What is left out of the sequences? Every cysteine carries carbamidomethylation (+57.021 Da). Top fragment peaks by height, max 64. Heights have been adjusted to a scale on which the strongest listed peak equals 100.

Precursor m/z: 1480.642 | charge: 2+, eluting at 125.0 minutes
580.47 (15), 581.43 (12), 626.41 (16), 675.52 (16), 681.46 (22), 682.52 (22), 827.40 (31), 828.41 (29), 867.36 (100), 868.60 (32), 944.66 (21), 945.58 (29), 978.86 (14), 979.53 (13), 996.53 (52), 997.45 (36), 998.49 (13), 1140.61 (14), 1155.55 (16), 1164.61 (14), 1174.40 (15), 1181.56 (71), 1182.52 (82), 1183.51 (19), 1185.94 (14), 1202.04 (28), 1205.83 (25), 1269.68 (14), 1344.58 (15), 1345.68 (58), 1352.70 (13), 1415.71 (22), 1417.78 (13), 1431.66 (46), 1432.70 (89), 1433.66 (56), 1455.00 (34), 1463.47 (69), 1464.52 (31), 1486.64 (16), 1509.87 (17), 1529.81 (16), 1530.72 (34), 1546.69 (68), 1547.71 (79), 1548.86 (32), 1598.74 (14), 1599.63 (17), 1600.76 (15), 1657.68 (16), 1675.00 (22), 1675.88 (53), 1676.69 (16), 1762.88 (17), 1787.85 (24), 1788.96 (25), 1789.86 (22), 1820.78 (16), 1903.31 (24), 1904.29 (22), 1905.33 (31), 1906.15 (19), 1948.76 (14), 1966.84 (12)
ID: EQWDSQAVNDLQDSYGQEWTYNQR
ID confidence: firm
PTMs: none; Formula: C127H178N36O47; Backbone bonds with an ion: 9 of 23; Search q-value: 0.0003; Observed mass: 2959.269 Da; Residues the ladder does not order: E1-D10, L11-Q12, G16-Q17, Y21-R24
Annotated peaks:
580.47 y4
681.46 y5
867.36 y6
996.53 y7
1181.56 y9
1344.58 y10
1431.66 y11
1546.69 y12
1787.85 y14
1529.81 b13
979.53 y7-NH3
1164.61 y9-NH3
1657.68 y13-NH3
827.40 b7-H2O
1155.55 b10-H2O
1269.68 b11-NH3
1598.74 b14-H2O
1599.63 b14-NH3
997.45 y7 isotope
1547.71 y12 isotope
1600.76 b14-NH3 isotope
1788.96 y14 isotope

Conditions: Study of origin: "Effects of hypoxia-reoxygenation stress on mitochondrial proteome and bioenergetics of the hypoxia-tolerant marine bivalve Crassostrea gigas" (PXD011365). Origin (species): Magallana gigas. Experimental condition: material: gill mitochondria; extract: phosphoprotein-enriched mitochondrial proteins. The protease here was trypsin. Peptide fragmentation: CID. Fragment masses are of low resolution, good to about 0.5 m/z.